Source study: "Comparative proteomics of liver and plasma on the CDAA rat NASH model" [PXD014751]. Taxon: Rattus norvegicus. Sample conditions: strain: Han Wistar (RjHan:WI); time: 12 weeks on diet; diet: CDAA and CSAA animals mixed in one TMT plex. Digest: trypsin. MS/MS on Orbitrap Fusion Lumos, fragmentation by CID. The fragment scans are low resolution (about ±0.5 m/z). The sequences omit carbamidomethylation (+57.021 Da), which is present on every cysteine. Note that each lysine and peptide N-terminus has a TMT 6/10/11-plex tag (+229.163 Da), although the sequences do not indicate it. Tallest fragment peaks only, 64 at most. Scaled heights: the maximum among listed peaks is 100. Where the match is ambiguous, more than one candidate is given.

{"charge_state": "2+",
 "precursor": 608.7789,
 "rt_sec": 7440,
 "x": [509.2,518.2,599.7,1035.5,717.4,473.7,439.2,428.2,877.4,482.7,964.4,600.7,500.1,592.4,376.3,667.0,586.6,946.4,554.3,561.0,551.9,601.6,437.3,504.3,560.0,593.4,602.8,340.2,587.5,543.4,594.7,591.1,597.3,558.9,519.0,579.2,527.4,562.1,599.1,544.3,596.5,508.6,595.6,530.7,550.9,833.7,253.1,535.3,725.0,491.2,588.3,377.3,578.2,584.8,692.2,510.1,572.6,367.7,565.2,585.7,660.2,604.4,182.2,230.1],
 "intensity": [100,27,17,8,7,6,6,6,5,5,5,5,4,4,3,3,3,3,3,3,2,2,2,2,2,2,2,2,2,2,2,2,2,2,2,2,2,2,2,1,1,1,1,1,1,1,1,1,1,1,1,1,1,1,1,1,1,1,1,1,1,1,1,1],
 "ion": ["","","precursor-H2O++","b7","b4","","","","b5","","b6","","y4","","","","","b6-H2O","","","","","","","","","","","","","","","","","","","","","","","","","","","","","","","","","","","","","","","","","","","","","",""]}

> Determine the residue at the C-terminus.
Tyrosine [Y].

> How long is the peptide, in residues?
It contains 8 residues.

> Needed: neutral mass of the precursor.
1215.543 Da = 2 × (m/z − 1.00728).

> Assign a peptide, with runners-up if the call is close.
- VCEVCSAY - 99%

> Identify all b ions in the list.
b4, b5, b6 and b7.

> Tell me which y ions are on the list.
y4.

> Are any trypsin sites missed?
No missed sites.

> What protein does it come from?
RNA-binding protein Luc7-like (Luc7l2, B2RYP6), residues 189 to 196; number of other genes with the same peptide: 1.